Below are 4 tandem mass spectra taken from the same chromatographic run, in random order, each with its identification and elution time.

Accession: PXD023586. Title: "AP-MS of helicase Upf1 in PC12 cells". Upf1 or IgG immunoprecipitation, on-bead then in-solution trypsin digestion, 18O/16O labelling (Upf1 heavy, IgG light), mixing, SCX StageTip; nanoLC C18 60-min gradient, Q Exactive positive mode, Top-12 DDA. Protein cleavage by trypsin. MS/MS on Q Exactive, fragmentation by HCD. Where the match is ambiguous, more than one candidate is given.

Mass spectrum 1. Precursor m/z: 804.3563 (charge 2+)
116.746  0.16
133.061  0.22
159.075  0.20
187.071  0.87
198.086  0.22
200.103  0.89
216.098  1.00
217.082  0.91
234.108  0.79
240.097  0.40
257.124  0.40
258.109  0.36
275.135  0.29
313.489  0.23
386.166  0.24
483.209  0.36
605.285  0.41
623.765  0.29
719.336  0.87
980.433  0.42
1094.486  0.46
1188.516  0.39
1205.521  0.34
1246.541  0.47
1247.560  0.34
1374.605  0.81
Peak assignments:
  234.11 y2 +QS
  605.29 y5 +KDQ
  719.34 y6 +N
  980.43 y8 +NF
  1094.49 y9 +N
  187.07 b2 +AD
  258.11 b3 +A
  386.17 b4 +Q
  1246.54 b11
  1374.61 b12 +Q
  216.10 y2-H2O
  217.08 y2-NH3
  1205.52 y10-NH3
  240.10 b3-H2O
  159.08 a2
  200.10 internal AQ
  257.12 internal QQ
Proposed peptide: ADAQQNNFNKDQQS
Conf.: 99%
Recorded at 9.6 min

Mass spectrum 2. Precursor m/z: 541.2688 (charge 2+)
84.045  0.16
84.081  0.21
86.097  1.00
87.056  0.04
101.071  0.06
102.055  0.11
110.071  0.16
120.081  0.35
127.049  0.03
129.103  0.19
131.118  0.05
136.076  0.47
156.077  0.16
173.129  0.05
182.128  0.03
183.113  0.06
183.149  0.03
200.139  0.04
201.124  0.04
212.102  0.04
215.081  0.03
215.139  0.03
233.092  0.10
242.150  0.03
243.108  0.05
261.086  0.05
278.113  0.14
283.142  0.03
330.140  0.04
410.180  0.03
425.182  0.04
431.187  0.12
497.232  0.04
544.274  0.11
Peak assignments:
  156.08 y1 +H
  243.11 y2 +S
  330.14 y3 +S
  431.19 y4 +T
  544.27 y5 +I
  278.11 b2 +YN
  425.18 b3 +F
  261.09 b2-NH3
  215.14 internal IT
  86.10 immonium L/I
  87.06 immonium N
  110.07 immonium H
  120.08 immonium F
  136.08 immonium Y
Proposed peptide: YNFLITSSH
Conf.: 99%
Recorded at 46.0 min

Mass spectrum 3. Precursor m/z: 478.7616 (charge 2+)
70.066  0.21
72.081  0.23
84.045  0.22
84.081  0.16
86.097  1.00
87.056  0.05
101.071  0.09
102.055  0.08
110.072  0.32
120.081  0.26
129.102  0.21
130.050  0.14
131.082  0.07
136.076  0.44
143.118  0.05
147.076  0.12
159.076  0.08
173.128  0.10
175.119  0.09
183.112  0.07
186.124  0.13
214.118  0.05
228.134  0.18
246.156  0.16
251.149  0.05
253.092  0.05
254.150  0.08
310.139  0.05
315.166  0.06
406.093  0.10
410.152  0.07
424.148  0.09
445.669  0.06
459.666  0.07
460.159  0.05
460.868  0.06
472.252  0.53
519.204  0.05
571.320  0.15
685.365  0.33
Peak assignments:
  175.12 y1 +R
  246.16 y2 +A
  472.25 y4 +PE
  571.32 y5 +V
  685.37 y6 +N
  159.08 b2 +AS
  254.15 b3-H2O
  131.08 a2
  186.12 internal NV-CO
  214.12 internal NV
  228.13 internal IN
  315.17 internal SIN
  70.07 immonium P
  72.08 immonium V
  84.05 immonium E-H2O
  86.10 immonium L/I
  87.06 immonium N
  102.06 immonium E
Proposed peptide: ASINVPEAR
Conf.: 99%
Recorded at 21.6 min

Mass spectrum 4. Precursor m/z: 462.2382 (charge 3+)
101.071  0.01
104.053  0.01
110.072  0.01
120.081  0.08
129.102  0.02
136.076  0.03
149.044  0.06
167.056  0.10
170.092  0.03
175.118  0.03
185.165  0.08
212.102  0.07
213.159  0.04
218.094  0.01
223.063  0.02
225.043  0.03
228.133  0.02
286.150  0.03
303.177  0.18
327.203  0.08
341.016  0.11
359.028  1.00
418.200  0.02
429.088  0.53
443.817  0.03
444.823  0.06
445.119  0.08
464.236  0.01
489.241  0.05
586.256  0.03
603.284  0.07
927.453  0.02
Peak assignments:
  175.12 y1 +R
  303.18 y2 +Q
  418.20 y3 +D
  489.24 y4 +A
  603.28 y5 +N
  927.45 y8 +PNL
  464.24 y8(2+)
  213.16 b2 +VL
  327.20 b3 +N
  286.15 y2-NH3
  586.26 y5-NH3
  185.17 a2
  101.07 immonium Q
  104.05 immonium M
Proposed peptide: VLNMPNLNADQR
Conf.: 99%
Recorded at 42.7 min